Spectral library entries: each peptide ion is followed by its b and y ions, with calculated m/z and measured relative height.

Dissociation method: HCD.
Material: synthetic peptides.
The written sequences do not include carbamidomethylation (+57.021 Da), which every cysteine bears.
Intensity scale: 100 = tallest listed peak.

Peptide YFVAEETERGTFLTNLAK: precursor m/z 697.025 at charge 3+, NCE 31
productMz=147.11; abundance=20; assignment=y1
productMz=218.15; abundance=18; assignment=y2
productMz=311.14; abundance=71; assignment=b2
productMz=331.23; abundance=6; assignment=y3
productMz=410.21; abundance=9; assignment=b3
productMz=445.28; abundance=6; assignment=y4
productMz=454.27; abundance=1; assignment=y8^2
productMz=546.32; abundance=7; assignment=y5
productMz=560.83; abundance=2; assignment=y10^2
productMz=610.29; abundance=1; assignment=b5
productMz=625.35; abundance=3; assignment=y11^2
productMz=659.41; abundance=3; assignment=y6
productMz=675.87; abundance=9; assignment=y12^2
productMz=740.39; abundance=14; assignment=y13^2
productMz=804.92; abundance=27; assignment=y14^2
productMz=822.90; abundance=3; assignment=b14^2
productMz=840.43; abundance=82; assignment=y15^2
productMz=889.97; abundance=100; assignment=y16^2
productMz=963.50; abundance=21; assignment=y17^2

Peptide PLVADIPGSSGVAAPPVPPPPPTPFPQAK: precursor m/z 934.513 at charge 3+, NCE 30
productMz=147.11; abundance=7; assignment=y1
productMz=211.14; abundance=6; assignment=b2
productMz=218.15; abundance=6; assignment=y2
productMz=310.21; abundance=4; assignment=b3
productMz=381.25; abundance=2; assignment=b4
productMz=443.26; abundance=21; assignment=y4
productMz=491.77; abundance=35; assignment=y9^2
productMz=496.28; abundance=21; assignment=b5
productMz=540.30; abundance=58; assignment=y10^2
productMz=588.82; abundance=54; assignment=y11^2
productMz=609.36; abundance=19; assignment=b6
productMz=637.35; abundance=100; assignment=y12^2
productMz=687.38; abundance=14; assignment=y6
productMz=706.41; abundance=3; assignment=b7
productMz=735.41; abundance=2; assignment=y14^2
productMz=783.94; abundance=52; assignment=y15^2
productMz=850.47; abundance=2; assignment=b9
productMz=885.48; abundance=13; assignment=y8
productMz=982.54; abundance=25; assignment=y9
productMz=994.52; abundance=8; assignment=b11
productMz=1079.59; abundance=54; assignment=y10
productMz=1093.59; abundance=7; assignment=b12
productMz=1164.63; abundance=9; assignment=b13
productMz=1176.64; abundance=25; assignment=y11
productMz=1235.66; abundance=27; assignment=b14
productMz=1273.69; abundance=44; assignment=y12
productMz=1469.82; abundance=3; assignment=y14
productMz=1566.87; abundance=6; assignment=y15

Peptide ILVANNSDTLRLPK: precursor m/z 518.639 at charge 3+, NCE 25
productMz=147.11; abundance=1; assignment=y1
productMz=227.18; abundance=16; assignment=b2
productMz=244.17; abundance=2; assignment=y2
productMz=326.24; abundance=2; assignment=b3
productMz=357.25; abundance=1; assignment=y3
productMz=364.24; abundance=1; assignment=y6^2
productMz=397.28; abundance=1; assignment=b4
productMz=465.27; abundance=1; assignment=y8^2
productMz=513.35; abundance=1; assignment=y4
productMz=522.30; abundance=1; assignment=y9^2
productMz=579.32; abundance=7; assignment=y10^2
productMz=599.33; abundance=1; assignment=b11^2
productMz=614.84; abundance=27; assignment=y11^2
productMz=626.43; abundance=1; assignment=y5
productMz=664.37; abundance=100; assignment=y12^2
productMz=712.40; abundance=1; assignment=b7
productMz=720.91; abundance=21; assignment=y13^2
productMz=727.48; abundance=1; assignment=y6
productMz=842.51; abundance=1; assignment=y7
productMz=929.54; abundance=1; assignment=y8
productMz=1043.58; abundance=1; assignment=y9
productMz=1157.63; abundance=1; assignment=y10
productMz=1197.66; abundance=1; assignment=b11
productMz=1228.66; abundance=1; assignment=y11